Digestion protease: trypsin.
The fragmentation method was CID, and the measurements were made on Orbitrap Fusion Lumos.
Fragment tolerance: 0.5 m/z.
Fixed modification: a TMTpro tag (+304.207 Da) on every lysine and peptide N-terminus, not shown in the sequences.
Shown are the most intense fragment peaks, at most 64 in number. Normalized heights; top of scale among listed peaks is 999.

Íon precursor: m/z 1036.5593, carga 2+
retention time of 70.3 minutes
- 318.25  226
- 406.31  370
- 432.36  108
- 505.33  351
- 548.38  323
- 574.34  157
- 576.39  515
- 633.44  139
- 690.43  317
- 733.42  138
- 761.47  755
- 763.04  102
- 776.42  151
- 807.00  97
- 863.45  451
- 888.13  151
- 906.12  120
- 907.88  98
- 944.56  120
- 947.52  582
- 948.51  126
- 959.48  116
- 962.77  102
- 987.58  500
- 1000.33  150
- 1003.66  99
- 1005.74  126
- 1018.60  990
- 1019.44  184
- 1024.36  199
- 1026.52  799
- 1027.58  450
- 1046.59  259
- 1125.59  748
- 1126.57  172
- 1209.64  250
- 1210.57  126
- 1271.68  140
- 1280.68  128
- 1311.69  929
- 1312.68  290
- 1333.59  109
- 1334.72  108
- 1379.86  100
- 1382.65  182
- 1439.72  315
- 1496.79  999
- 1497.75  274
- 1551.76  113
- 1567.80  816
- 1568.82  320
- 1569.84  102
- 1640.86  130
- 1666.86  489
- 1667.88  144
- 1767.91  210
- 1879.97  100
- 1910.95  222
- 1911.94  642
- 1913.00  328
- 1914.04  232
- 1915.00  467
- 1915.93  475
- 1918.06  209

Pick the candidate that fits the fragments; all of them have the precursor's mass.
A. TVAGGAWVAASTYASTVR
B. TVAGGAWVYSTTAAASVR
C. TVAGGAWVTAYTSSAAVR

B, peptide TVAGGAWVYSTTAAASVR. Matched b and y ions stand at 16 for A, 23 for B and 17 for C.

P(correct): 0.99
Ions assigned: 1496.79: y15, 1018.60: a8, 1311.69: y12, 1567.80: y16, 1026.52: y10, 761.47: b6, 1125.59: y11, 947.52: b7, 576.39: b3, 1666.86: y17, 863.45: y9, 406.31: b1, 505.33: b2, 548.38: a3, 1568.82: y16 13C, 690.43: b5, 1439.72: y14, 1312.68: y12 13C, 1497.75: y15 13C, 1046.59: b8, 1209.64: b9, 1382.65: y13, 1126.57: y11 13C, 574.34: y6, 776.42: y8, 1667.88: y17 13C, 633.44: b4, 733.42: a6, 1640.86: b14, 948.51: b7 13C, 1210.57: b9 13C, 1551.76: b13-H2O, 432.36: y4 or y9 2+, 1569.84: b13, 1879.97: b17-H2O